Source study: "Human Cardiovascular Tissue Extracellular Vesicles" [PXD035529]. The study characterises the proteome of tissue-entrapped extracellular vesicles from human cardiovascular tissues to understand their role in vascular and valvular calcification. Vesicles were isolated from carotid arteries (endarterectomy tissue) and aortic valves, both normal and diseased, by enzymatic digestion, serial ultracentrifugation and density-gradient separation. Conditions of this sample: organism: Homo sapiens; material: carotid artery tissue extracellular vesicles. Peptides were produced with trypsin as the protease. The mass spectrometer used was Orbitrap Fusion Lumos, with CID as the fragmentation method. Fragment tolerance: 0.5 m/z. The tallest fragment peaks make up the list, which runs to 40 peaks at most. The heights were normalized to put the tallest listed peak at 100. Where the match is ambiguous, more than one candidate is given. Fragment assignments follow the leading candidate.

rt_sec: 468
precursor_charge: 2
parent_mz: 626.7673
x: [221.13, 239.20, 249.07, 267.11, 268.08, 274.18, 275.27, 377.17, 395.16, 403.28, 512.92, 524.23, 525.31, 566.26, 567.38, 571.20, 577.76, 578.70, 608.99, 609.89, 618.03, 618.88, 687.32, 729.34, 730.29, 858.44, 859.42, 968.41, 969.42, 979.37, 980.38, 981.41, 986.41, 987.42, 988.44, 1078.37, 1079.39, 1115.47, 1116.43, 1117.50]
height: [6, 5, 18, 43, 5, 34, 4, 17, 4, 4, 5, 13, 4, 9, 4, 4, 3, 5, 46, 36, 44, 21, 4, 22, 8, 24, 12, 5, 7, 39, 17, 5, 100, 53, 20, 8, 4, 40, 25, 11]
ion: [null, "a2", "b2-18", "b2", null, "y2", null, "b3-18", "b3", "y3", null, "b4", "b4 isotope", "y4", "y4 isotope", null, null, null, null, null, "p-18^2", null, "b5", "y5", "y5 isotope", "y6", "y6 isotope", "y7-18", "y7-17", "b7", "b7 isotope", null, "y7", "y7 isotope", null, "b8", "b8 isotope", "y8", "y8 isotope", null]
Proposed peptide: HEQEYM[Dioxidation]EVR [highly likely]
Modifications: dioxidation on M6 | Elemental formula: C51H77N15O20S | Error: +0.8 ppm | Cleavages seen: 8 of 8 | Order not shown by the fragments: none